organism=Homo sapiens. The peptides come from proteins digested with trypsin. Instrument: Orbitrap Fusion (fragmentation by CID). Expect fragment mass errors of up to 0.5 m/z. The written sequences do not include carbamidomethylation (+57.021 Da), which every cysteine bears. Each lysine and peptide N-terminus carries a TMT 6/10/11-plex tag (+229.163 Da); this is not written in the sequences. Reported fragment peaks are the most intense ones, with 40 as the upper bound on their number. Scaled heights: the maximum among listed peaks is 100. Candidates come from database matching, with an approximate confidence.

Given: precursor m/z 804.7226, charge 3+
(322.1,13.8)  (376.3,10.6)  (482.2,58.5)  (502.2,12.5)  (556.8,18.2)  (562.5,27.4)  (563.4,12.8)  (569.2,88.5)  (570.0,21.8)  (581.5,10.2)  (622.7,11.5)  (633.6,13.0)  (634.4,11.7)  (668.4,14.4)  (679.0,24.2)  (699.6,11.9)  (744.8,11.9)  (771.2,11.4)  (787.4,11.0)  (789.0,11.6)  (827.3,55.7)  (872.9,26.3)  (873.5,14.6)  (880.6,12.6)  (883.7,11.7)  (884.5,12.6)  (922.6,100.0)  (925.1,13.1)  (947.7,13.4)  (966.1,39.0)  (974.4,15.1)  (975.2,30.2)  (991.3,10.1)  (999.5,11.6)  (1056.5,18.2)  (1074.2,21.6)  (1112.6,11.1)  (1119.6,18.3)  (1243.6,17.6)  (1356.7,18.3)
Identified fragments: 322.1 (y2), 482.2 (y3), 569.2 (y4), 668.4 (y5), 1056.5 (y8), 502.2 (b3), 884.5 (b7), 999.5 (b8), 1112.6 (b9), 556.8 (b9++), 1243.6 (b10), 622.7 (b10++), 1356.7 (b11), 679.0 (b11++), 872.9 (b14++), 922.6 (b15++), 966.1 (b16++), 1119.6 (b18++), 570.0 (y4 isotope)
Sequence: GSQPADVDLMIDCLVSCFR
Match confidence: 99%
Not ruled out: none
Formula: C99[13C]4H167N26[15N]O33S3
Theoretical neutral mass: 2411.1486 Da
Precursor mass error: -1.1 ppm
Explained intensity: 61%
Bonds covered: 11 of 18
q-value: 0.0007
Species: Homo sapiens
Precursor neutral mass: 2411.146 Da